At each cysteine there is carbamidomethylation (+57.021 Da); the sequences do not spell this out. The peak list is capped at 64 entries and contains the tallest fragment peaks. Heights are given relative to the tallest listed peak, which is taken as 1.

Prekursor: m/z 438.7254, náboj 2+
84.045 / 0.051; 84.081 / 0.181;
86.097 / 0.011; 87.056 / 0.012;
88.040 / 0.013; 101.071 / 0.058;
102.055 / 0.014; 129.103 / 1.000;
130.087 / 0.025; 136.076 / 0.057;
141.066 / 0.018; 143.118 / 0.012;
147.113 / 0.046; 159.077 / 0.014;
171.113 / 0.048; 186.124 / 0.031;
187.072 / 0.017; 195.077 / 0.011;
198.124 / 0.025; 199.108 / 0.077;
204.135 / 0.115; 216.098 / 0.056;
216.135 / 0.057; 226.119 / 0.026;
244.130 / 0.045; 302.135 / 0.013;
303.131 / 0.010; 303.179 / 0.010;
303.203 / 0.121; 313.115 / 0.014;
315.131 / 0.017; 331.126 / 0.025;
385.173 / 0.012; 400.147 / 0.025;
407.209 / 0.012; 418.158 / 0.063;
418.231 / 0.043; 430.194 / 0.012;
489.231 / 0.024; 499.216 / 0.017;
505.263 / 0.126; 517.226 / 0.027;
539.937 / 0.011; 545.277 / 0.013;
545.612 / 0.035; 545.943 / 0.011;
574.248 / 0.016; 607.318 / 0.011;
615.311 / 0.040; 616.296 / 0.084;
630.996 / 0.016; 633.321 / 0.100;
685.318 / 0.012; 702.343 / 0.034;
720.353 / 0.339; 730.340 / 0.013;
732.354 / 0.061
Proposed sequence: KN[+0.9840]QN[+0.9840]KN[+0.9840]K
Match confidence: fairly high
Modified residues: deamidation on N2, deamidation on N4 and deamidation on N6; Formula: C35H61N11O15; Theoretical neutral mass: 875.4349 Da; Precursor error: +1.6 ppm; Intensity explained: 56%; Cleavages seen: 4 of 6; Measured neutral mass: 875.436 Da
Peak annotations: {"immonium Q-NH3": 84.05, "immonium K-NH3": 84.08, "immonium Q": 101.07, "y1-H2O": 129.10, "y1-NH3": 130.09, "y1": 147.11, "a2": 216.14, "b2-H2O": 226.12, "b2": 244.13, "y4": 505.26, "b5": 615.31, "y5-NH3": 616.30, "y5": 633.32, "a6": 702.34, "b6": 730.34}

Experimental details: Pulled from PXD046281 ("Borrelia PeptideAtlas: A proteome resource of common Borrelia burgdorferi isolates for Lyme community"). Taxon: Borreliella burgdorferi. Sample details: run type: fraction series; strain: B31-5A4; extract: total proteome, high pH reversed-phase fractionation; fraction: fraction 3.